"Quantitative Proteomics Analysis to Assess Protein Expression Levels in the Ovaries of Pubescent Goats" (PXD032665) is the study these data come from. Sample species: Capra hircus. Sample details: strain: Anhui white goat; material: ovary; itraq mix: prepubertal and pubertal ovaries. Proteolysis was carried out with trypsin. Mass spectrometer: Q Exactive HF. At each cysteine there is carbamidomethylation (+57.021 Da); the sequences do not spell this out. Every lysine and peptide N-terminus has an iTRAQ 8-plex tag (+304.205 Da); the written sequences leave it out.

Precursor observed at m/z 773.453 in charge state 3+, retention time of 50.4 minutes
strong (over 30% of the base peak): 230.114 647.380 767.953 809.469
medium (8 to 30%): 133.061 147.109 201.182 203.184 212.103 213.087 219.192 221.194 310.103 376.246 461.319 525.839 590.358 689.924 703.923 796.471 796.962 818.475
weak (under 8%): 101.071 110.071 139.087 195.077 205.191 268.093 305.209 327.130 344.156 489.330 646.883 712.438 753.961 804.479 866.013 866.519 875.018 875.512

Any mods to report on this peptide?
None.

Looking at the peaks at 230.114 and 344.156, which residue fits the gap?
Gap: 114.042 | Match: asparagine (N) | Residue mass: 114.043

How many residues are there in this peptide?
Its length is 15 residues.

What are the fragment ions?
{"imm. Q": 101.071, "y1": 133.061, "y2-H2O": 212.103, "y2-NH3": 213.087, "y2": 230.114, "tag ion": 305.209, "y3-NH3": 327.130, "y3": 344.156, "b1": 376.246, "b3++": 461.319, "b2": 489.330, "b4++": 525.839, "b5++": 590.358, "b6++": 647.380, "b7++": 703.923, "b8++": 767.953, "b9-H2O++": 809.469, "b9++": 818.475, "b10-H2O++": 866.013, "b10-H2O++ isotope": 866.519, "b10++": 875.018}

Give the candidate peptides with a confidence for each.
ALKEENIQTLLINPN
Reliability: secure
Not ruled out: none in contention